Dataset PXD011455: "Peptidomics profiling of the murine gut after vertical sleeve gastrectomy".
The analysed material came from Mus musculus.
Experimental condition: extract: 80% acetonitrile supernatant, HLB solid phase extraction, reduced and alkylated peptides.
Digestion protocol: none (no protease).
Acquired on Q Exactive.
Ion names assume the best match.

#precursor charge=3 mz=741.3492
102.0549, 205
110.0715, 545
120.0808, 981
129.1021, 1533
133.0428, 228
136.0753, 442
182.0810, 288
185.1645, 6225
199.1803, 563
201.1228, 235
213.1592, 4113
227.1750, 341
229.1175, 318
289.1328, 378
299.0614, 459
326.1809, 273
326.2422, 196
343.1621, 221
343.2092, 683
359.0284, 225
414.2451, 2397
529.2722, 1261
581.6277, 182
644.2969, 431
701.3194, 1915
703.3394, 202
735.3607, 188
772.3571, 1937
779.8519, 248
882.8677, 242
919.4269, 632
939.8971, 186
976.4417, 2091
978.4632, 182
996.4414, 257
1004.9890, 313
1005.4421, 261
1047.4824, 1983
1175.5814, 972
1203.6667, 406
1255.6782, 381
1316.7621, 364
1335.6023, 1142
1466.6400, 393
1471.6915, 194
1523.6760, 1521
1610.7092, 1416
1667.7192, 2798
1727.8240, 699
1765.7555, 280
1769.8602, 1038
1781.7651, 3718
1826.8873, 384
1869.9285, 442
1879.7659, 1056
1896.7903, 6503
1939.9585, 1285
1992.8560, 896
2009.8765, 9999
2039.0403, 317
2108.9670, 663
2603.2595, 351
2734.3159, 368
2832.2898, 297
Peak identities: y3 +PRA = 343.21; y4 +A = 414.25; y5 +D = 529.27; y6 +D = 644.30; y7 +G = 701.32; y8 +A = 772.36; y9 +F = 919.43; y10 +G = 976.44; y11 +A = 1047.48; y12 +K = 1175.58; y13 +C[Carbamidomethyl] = 1335.60; y14 +M = 1466.64; y15 +G = 1523.68; y16 +S = 1610.71; y17 +G = 1667.72; y18 +N = 1781.77; y19 +D = 1896.79; y20 +I = 2009.88; y20 2+ = 1005.44; y21 +V = 2108.97; b2 +LV = 213.16; b3 +I = 326.24; y3-NH3 = 326.18; y18-NH3 2+ = 882.87; y19-NH3 = 1879.77; y19-H2O 2+ = 939.90; y20-NH3 = 1992.86; y20-H2O 2+ = 996.44; a2 = 185.16; int(ID-CO) = 201.12; int(ID) = 229.12; int(C[Carbamidomethyl]K) = 289.13; int(IDN) = 343.16; immonium F = 120.08; immonium C(cam) = 133.04
Suggested sequence: LVIDNGSGMC[Carbamidomethyl]KAGFAGDDAPRA
How sure: 0.99
Runners-up: none
Precursor error: +0.1 ppm; Neutral mass: 2221.026 Da; Residues whose order the peaks leave open: P20-A22